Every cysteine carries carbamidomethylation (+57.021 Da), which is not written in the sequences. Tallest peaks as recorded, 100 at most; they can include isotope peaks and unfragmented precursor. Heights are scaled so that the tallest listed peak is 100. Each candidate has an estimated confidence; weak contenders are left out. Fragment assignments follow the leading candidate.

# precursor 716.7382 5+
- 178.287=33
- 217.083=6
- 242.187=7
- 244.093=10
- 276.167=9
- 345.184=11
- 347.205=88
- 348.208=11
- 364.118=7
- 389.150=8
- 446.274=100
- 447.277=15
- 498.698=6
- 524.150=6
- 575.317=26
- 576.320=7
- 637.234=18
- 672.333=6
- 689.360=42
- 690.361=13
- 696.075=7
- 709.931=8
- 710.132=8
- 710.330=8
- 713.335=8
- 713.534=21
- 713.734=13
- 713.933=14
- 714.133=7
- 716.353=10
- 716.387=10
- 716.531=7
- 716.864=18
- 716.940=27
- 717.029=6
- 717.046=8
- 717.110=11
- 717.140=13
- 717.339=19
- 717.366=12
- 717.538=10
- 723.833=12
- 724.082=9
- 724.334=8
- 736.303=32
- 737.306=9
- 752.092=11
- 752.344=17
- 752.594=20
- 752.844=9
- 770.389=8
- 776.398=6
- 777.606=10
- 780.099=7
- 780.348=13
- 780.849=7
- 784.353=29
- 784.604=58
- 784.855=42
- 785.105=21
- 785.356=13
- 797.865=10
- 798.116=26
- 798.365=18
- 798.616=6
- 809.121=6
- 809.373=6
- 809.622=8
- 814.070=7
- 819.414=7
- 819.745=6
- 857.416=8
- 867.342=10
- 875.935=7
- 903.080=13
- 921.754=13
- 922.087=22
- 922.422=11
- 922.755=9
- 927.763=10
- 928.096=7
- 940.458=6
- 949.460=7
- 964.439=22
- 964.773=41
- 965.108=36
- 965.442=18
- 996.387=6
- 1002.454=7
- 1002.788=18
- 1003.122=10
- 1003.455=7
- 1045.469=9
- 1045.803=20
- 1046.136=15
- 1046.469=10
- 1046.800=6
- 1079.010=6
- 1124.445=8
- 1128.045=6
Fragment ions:
- 276.167: y2+
- 347.205: y3+
- 446.274: y4+
- 575.317: y5+
- 689.360: y6+
- 345.184: y6++
- 819.414: y23+++
- 217.083: b2+
- 364.118: b3+
- 524.150: b4+
- 637.234: b5+
- 736.303: b6+
- 867.342: b7+
- 996.387: b8+
- 1124.445: b9+
- 921.754: b25+++
- 964.439: b26+++
- 1002.454: b27+++
- 1045.469: b28+++
- 672.333: y6-NH3+
- 857.416: y8-NH3+
- 713.335: precursor-NH3^5
- 244.093: int NE
- 389.150: int MEQ
- 348.208: y3+ isotope
- 447.277: y4+ isotope
- 576.320: y5+ isotope
- 690.361: y6+ isotope
- 713.534: precursor-NH3^5 isotope
- 713.734: precursor-NH3^5 2nd isotope
- 713.933: precursor-NH3^5 3rd isotope
- 737.306: b6+ isotope
- 819.745: y23+++ isotope
- 922.087: b25+++ isotope
- 922.422: b25+++ 2nd isotope
- 922.755: b25+++ 3rd isotope
- 964.773: b26+++ isotope
- 965.108: b26+++ 2nd isotope
- 965.442: b26+++ 3rd isotope
- 1002.788: b27+++ isotope
- 1003.122: b27+++ 2nd isotope
- 1003.455: b27+++ 3rd isotope
- 1045.803: b28+++ isotope
- 1046.136: b28+++ 2nd isotope
- 1046.469: b28+++ 3rd isotope
Shortlist: {"SEM(ox)CLVMEQMGLVVEAHHHEVATAGQNEVATR": 0.99}
Modifications: oxidation on M3
Elemental formula: C147H239N45O51S4
Theoretical neutral mass: 3578.6374 Da
Precursor mass error: +4.8 ppm
Explained intensity: 53%
Cleavages seen: 14 of 31
Measured neutral mass: 3578.655 Da
Stretches of unproven order: S1-E2, M10-G25, T31-R32

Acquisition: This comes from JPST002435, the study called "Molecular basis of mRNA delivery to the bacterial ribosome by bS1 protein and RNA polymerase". organism=Escherichia coli. Whole-cell cross-linking of E. coli, RpoB pull-down, digestion, peptide size-exclusion chromatography fractionation; LC-MS/MS on Orbitrap Fusion Lumos. Sample conditions: fraction: peptide SEC fraction 5. The digestion used trypsin. Note that the data were acquired on Orbitrap Fusion Lumos with HCD fragmentation.